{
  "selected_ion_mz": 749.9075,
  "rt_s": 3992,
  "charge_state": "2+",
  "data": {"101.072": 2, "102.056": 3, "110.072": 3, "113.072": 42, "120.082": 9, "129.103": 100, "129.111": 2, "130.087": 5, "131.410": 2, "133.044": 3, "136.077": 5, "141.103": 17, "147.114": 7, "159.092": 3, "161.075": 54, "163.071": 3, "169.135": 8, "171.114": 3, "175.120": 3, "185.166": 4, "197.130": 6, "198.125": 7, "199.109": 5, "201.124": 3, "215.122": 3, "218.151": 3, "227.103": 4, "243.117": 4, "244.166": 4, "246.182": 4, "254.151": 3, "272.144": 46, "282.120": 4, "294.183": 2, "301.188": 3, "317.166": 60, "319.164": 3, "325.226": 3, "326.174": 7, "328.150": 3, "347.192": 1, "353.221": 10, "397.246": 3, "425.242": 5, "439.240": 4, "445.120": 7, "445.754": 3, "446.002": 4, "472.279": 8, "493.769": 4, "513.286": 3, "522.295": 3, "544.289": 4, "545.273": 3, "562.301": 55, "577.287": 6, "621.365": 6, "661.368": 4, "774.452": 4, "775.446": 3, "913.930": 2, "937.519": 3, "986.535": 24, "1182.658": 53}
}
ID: (+57.02)-MKPVPDLVPGNFK (tentative, 45%) / MK(+57.02)PVPDLVPGNFK (doubtful, 15%) / M(+57.02)KPVPDLVPGNFK (doubtful, 15%)
Neutral mass: 1497.800 Da
Peaks accounted for, assuming the first: 120.08 -> imm(F) | 129.10 -> y1-H2O | 130.09 -> y1-NH3 | 147.11 -> y1 | 161.08 -> a1 | 169.14 -> int PV-CO | 197.13 -> int PV | 254.15 -> int VPG | 294.18 -> y2 | 317.17 -> b2 | 325.23 -> int KPV | 326.17 -> int PDL | 425.24 -> int VPDL | 493.77 -> y9^2 | 513.29 -> b4 | 522.30 -> int PVPDL | 545.27 -> y5-NH3 | 562.30 -> y5 | 621.37 -> int PVPDLV | 661.37 -> y6 | 774.45 -> y7 | 937.52 -> b8 | 986.54 -> y9 | 1182.66 -> y11

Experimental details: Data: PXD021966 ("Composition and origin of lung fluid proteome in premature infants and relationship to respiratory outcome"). organism=Homo sapiens. Global proteomics of tracheal aspirate and plasma from intubated extremely premature infants with lung injury, to find the composition and origin of lung fluid proteins and candidate biomarkers of later respiratory outcome. This deposit contains tracheal aspirate and plasma runs from different infants. Conditions of this sample: material: blood plasma; clinical group: intubated premature infant with lung injury. Enzymatic digestion was performed using trypsin. MS2 spectra: HCD, acquired on Q Exactive.